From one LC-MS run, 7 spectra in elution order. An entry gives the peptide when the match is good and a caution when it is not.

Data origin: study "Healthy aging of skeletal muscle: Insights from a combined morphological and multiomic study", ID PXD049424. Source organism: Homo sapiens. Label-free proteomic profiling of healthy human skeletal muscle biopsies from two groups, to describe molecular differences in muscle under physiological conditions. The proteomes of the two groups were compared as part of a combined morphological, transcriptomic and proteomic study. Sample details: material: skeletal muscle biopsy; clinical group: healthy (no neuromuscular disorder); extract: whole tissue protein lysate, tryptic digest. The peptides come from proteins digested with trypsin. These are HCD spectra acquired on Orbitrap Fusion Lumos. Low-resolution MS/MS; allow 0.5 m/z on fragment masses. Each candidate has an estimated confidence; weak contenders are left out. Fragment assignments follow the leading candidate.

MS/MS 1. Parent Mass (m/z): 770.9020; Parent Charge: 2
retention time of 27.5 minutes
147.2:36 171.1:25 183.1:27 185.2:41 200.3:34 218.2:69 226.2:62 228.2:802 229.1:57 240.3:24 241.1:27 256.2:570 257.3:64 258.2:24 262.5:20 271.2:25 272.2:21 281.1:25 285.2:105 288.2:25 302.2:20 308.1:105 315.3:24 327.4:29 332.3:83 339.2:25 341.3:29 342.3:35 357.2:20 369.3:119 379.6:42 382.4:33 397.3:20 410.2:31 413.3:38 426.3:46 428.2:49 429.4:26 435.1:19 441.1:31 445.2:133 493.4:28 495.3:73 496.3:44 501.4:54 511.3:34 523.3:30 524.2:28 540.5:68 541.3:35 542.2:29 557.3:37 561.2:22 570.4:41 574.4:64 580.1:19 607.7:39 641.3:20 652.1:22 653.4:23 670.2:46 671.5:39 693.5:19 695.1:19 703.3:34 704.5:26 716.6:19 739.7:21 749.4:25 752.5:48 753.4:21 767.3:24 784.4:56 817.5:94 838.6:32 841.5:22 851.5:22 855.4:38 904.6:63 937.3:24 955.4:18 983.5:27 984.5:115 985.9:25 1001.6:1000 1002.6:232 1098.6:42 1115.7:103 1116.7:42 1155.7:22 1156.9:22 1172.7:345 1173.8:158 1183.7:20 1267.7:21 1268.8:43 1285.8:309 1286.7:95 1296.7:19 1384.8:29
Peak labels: 147.2 y1 +K, 218.2 y2 +A, 332.3 y3 +N, 445.2 y4 +L, 574.4 y5 +E, 817.5 y7 +NE, 904.6 y8 +S, 1001.6 y9 +P, 1115.7 y10 +N, 1172.7 y11 +G, 1285.8 y12 +L, 1384.8 y13 +V, 256.2 b2 +K[Formyl]V, 369.3 b3 +L, 426.3 b4 +G, 540.5 b5 +N, 838.6 b8 +PSN, 315.3 y3-NH3, 983.5 y9-H2O, 984.5 y9-NH3, 1098.6 y10-NH3, 1267.7 y12-H2O, 523.3 b5-NH3, 228.2 a2, 341.3 a3, 1002.6 y9+i, 1116.7 y10+i, 1173.8 y11+i, 1286.7 y12+i
Hits: {"K[Formyl]VLGNPSNEELNAK": "80%", "[Formyl]-KVLGNPSNEELNAK": "10%"}
The fragments leave the site open.
Species: Homo sapiens

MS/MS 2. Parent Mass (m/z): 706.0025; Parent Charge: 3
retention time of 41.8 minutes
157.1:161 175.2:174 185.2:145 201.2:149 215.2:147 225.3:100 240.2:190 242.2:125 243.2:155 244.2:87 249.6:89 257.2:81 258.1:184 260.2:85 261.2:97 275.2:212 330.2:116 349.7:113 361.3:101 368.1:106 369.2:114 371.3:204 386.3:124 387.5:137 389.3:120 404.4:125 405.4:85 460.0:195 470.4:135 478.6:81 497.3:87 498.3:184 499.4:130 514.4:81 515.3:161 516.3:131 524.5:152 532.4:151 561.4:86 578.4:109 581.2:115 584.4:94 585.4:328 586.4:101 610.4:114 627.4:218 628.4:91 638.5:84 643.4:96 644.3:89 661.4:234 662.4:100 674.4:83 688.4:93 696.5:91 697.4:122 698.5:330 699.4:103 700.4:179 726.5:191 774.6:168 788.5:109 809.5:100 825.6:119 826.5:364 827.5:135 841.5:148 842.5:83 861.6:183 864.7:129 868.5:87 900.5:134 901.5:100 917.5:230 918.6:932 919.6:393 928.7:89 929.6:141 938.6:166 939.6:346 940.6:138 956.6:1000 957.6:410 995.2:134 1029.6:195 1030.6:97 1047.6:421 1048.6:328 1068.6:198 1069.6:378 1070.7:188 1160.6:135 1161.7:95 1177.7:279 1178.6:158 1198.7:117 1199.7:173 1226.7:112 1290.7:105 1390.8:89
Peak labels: 175.2 y1 +R, 361.3 y3 +AN[Deamidated], 498.3 y4 +H, 585.4 y5 +S, 698.5 y6 +L, 826.5 y7 +Q, 939.6 y8 +I, 1068.6 y9 +E, 1199.7 y10 +M, 864.7 y15(2+), 260.2 b2 +KM, 389.3 b3 +E, 561.4 b5 +GD, 674.4 b6 +L, 788.5 b7 +N, 917.5 b8 +E, 1177.7 b10 +ME, 1290.7 b11 +I, 809.5 y7-NH3, 242.2 b2-H2O, 243.2 b2-NH3, 371.3 b3-H2O, 700.4 precursor-H2O(3+), 586.4 y5+i, 699.4 y6+i, 827.5 y7+i, 940.6 y8+i, 1178.6 b10+i
Hits: {"KMEGDLNEMEIQLSHAN[Deamidated]R": "95%"}
Monoisotopic mass: 2114.9725 Da; Share of listed intensity explained: 28%; Bonds covered: 14 of 17

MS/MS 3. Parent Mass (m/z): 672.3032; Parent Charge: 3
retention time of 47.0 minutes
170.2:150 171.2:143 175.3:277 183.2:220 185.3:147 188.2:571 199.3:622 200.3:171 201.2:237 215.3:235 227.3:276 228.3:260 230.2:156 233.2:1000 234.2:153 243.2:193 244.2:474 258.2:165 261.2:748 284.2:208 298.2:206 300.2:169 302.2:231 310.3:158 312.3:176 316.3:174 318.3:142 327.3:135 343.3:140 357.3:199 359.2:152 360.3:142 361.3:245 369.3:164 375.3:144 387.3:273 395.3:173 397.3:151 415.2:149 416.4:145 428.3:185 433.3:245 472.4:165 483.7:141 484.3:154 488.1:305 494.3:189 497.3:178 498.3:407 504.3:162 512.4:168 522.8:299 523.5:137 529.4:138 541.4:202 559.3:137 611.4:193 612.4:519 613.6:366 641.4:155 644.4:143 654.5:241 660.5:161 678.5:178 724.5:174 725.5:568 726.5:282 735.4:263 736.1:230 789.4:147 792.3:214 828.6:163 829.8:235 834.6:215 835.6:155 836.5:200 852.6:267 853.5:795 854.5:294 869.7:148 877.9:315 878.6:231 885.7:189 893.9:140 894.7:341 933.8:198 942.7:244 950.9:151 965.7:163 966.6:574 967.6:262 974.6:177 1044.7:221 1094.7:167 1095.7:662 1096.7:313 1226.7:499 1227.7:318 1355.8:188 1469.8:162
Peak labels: 175.3 y1 +R, 361.3 y3 +AN[Deamidated], 498.3 y4 +H, 612.4 y5 +N, 725.5 y6 +L, 853.5 y7 +Q, 966.6 y8 +I, 1095.7 y9 +E, 1226.7 y10 +M, 1355.8 y11 +E, 678.5 y11(2+), 1469.8 y12 +N, 735.4 y12(2+), 792.3 y13(2+) +L, 877.9 y15(2+) +GD, 942.7 y16(2+) +E, 261.2 b2 +ME, 318.3 b3 +G, 433.3 b4 +D, 660.5 b6 +LN, 789.4 b7 +E, 343.3 y3-H2O, 836.5 y7-NH3, 300.2 b3-H2O, 415.2 b4-H2O, 233.2 a2, 726.5 y6+i, 854.5 y7+i, 967.6 y8+i, 1096.7 y9+i, 1227.7 y10+i
Hits: {"MEGDLNEMEIQLNHAN[Deamidated]R": "70%", "MEGDLNEMEIQLN[Deamidated]HANR": "25%"}
The fragments leave the site open.

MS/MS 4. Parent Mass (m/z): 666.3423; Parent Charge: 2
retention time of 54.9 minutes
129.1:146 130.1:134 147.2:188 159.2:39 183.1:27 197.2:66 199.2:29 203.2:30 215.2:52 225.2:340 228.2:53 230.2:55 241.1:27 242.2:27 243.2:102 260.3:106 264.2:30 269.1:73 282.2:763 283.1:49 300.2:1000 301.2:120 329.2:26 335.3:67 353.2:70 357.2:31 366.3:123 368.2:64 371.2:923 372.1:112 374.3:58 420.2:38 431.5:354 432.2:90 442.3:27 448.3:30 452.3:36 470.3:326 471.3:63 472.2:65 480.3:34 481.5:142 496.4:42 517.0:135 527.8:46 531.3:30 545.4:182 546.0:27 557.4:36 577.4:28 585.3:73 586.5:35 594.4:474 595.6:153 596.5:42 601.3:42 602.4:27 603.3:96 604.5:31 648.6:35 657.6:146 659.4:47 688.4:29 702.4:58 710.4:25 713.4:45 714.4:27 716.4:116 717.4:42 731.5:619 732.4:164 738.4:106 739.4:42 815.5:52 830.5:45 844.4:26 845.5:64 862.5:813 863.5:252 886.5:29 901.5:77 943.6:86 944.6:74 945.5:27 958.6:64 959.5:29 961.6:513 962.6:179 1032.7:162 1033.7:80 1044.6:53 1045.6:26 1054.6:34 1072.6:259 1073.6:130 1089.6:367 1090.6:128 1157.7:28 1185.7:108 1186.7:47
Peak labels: 147.2 y1 +K, 260.3 y2 +L, 374.3 y3 +N, 431.5 y4 +G, 594.4 y5 +Y, 731.5 y6 +H, 366.3 y6(2+), 862.5 y7 +M, 961.6 y8 +V, 481.5 y8(2+), 1032.7 y9 +A, 517.0 y9(2+), 1089.6 y10 +G, 545.4 y10(2+), 243.2 b2 +[Formyl]-LT, 300.2 b3 +G, 371.2 b4 +A, 470.3 b5 +V, 601.3 b6 +M, 738.4 b7 +H, 901.5 b8 +Y, 958.6 b9 +G, 1072.6 b10 +N, 1185.7 b11 +L, 129.1 y1-H2O, 242.2 y2-H2O, 577.4 y5-NH3, 713.4 y6-H2O, 845.5 y7-NH3, 943.6 y8-H2O, 225.2 b2-H2O, 282.2 b3-H2O, 353.2 b4-H2O, 452.3 b5-H2O, 1054.6 b10-H2O, 215.2 a2, 710.4 a7, 1044.6 a10, 1157.7 a11, 657.6 precursor-H2O(2+), 372.1 b4+i, 471.3 b5+i, 732.4 y6+i, 739.4 b7+i, 863.5 y7+i, 959.5 b9+i, 962.6 y8+i, 1033.7 y9+i, 1073.6 b10+i, 1090.6 y10+i, 1186.7 b11+i
Hits: {"[Formyl]-LTGAVMHYGNLK": "90%"}
Monoisotopic mass: 1330.6704 Da; Share of listed intensity explained: 81%; Bonds covered: 10 of 11; Species: Homo sapiens

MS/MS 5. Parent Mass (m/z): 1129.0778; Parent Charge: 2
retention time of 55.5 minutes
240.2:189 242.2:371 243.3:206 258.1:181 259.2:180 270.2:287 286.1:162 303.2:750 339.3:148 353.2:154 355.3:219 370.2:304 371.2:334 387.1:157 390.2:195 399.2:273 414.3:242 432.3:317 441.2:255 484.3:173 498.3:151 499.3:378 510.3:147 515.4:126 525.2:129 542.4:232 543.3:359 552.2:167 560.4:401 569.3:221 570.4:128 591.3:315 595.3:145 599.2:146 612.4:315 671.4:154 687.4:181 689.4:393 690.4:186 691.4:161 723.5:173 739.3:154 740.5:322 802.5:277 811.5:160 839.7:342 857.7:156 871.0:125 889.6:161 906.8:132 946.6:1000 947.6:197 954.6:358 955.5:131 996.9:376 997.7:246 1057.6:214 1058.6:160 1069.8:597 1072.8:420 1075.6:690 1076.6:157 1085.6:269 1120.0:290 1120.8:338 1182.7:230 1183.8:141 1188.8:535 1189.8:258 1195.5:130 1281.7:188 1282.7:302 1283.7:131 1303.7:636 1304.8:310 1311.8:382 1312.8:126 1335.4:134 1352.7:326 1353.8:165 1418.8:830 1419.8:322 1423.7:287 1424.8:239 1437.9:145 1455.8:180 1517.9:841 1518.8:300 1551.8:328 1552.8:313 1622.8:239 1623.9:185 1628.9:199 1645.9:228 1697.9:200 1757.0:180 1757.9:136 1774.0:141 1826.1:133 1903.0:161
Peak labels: 303.2 y2 +K[Formyl]K, 432.3 y3 +E, 560.4 y4 +Q, 689.4 y5 +E, 802.5 y6 +L, 889.6 y7 +S, 946.6 y8 +G, 1075.6 y9 +E, 1188.8 y10 +L, 1303.7 y11 +D, 1418.8 y12 +D, 1517.9 y13 +V, 1645.9 y14 +Q, 1774.0 y15 +Q, 1903.0 y16 +E, 1072.8 y18(2+) +KL, 242.2 b2 +IK, 355.3 b3 +L, 484.3 b4 +E, 612.4 b5 +Q, 740.5 b6 +Q, 839.7 b7 +V, 954.6 b8 +D, 1069.8 b9 +D, 1182.7 b10 +L, 1311.8 b11 +E, 1455.8 b13 +GS, 1697.9 b15 +LE, 1826.1 b16 +Q, 414.3 y3-H2O, 542.4 y4-H2O, 543.3 y4-NH3, 671.4 y5-H2O, 1057.6 y9-H2O, 1757.0 y15-NH3, 723.5 b6-NH3, 1437.9 b13-H2O, 811.5 a7, 690.4 y5+i, 947.6 y8+i, 955.5 b8+i, 1076.6 y9+i, 1183.8 b10+i, 1189.8 y10+i, 1304.8 y11+i, 1312.8 b11+i, 1419.8 y12+i, 1518.8 y13+i, 1757.9 y15-NH3+i
Hits: {"IKLEQQVDDLEGSLEQEK[Formyl]K": "90%"}
Monoisotopic mass: 2256.1485 Da; Share of listed intensity explained: 59%; Bonds covered: 17 of 18

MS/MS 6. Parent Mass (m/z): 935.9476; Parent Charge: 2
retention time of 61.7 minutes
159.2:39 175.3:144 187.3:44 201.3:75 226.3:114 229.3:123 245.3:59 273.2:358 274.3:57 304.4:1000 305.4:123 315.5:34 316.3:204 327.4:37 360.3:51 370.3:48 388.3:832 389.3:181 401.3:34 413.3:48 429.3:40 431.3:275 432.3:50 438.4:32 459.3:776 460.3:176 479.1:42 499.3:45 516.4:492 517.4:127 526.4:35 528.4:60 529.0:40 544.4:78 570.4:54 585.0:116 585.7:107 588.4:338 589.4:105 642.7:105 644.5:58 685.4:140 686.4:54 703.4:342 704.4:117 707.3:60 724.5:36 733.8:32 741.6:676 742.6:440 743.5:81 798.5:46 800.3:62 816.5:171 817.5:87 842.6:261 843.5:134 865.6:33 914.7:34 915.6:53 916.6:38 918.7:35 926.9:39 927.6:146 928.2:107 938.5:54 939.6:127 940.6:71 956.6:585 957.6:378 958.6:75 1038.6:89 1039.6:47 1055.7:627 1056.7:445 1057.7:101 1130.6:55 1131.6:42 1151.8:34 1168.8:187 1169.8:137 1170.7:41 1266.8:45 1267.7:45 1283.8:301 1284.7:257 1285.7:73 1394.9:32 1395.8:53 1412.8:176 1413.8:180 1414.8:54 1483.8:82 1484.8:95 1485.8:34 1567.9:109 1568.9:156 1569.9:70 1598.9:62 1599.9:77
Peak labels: 175.3 y1 +R, 304.4 y2 +E, 516.4 y4 +PD, 644.5 y5 +K, 741.6 y6 +P, 842.6 y7 +T, 956.6 y8 +N, 479.1 y8(2+), 1055.7 y9 +V, 528.4 y9(2+), 1168.8 y10 +I, 585.0 y10(2+), 1283.8 y11 +D, 642.7 y11(2+), 1412.8 y12 +E, 1483.8 y13 +A, 1598.9 y14 +D, 273.2 b2 +[Formyl]-ML, 388.3 b3 +D, 459.3 b4 +A, 588.4 b5 +E, 703.4 b6 +D, 816.5 b7 +I, 915.6 b8 +V, 1130.6 b10 +NT, 1567.9 b14, 401.3 y3-H2O, 499.3 y4-NH3, 724.5 y6-NH3, 938.5 y8-H2O, 939.6 y8-NH3, 1038.6 y9-NH3, 1151.8 y10-NH3, 1266.8 y11-NH3, 1394.9 y12-H2O, 1395.8 y12-NH3, 370.3 b3-H2O, 570.4 b5-H2O, 685.4 b6-H2O, 798.5 b7-H2O, 245.3 a2, 360.3 a3, 431.3 a4, 389.3 b3+i, 460.3 b4+i, 517.4 y4+i, 589.4 b5+i, 704.4 b6+i, 817.5 b7+i, 843.5 y7+i, 916.6 b8+i, 940.6 y8-NH3+i, 957.6 y8+i, 1039.6 y9-NH3+i, 1056.7 y9+i, 1131.6 b10+i, 1169.8 y10+i, 1267.7 y11-NH3+i, 1284.7 y11+i, 1413.8 y12+i, 1484.8 y13+i, 1599.9 y14+i
Hits: {"[Formyl]-MLDAEDIVNTPKPDER": "75%", "something else": "25%"}

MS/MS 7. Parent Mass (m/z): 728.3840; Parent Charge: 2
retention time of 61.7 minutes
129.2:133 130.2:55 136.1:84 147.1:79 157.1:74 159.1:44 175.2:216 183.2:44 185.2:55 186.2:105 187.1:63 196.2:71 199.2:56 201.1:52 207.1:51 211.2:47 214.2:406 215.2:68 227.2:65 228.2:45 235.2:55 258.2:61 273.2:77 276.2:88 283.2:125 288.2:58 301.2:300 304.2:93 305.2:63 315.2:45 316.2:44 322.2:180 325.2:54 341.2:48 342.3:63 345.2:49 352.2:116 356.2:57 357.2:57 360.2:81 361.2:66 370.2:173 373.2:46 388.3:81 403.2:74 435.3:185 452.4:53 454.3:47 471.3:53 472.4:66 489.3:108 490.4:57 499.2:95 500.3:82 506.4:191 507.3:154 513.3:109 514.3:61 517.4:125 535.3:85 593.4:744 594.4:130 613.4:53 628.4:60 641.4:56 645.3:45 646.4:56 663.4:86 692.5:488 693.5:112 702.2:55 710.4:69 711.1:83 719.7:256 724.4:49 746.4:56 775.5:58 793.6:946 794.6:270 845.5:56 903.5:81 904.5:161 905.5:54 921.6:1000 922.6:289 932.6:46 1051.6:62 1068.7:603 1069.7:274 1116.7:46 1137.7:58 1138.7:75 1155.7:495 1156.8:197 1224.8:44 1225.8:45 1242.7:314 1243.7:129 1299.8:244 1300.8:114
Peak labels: 175.2 y1 +R, 322.2 y2 +F, 435.3 y3 +L, 506.4 y4 +A, 593.4 y5 +S, 692.5 y6 +V, 793.6 y7 +T, 921.6 y8 +Q, 1068.7 y9 +F, 1155.7 y10 +S, 1242.7 y11 +S, 1299.8 y12 +G, 214.2 b2 +[Formyl]-KG, 301.2 b3 +S, 388.3 b4 +S, 535.3 b5 +F, 663.4 b6 +Q, 304.2 y2-H2O, 489.3 y4-NH3, 775.5 y7-H2O, 903.5 y8-H2O, 904.5 y8-NH3, 1051.6 y9-NH3, 1137.7 y10-H2O, 1138.7 y10-NH3, 1224.8 y11-H2O, 1225.8 y11-NH3, 196.2 b2-H2O, 283.2 b3-H2O, 370.2 b4-H2O, 517.4 b5-H2O, 645.3 b6-H2O, 646.4 b6-NH3, 746.4 b7-H2O, 845.5 b8-H2O, 932.6 b9-H2O, 1116.7 b11-H2O, 129.2 a1, 186.2 a2, 273.2 a3, 360.2 a4, 719.7 precursor-H2O(2+), 594.4 y5+i, 693.5 y6+i, 794.6 y7+i, 905.5 y8-NH3+i, 922.6 y8+i, 1069.7 y9+i, 1156.8 y10+i, 1243.7 y11+i, 1300.8 y12+i
Hits: {"[Formyl]-KGSSFQTVSALFR": "75%", "K[Formyl]GSSFQTVSALFR": "15%"}
The fragments leave the site open.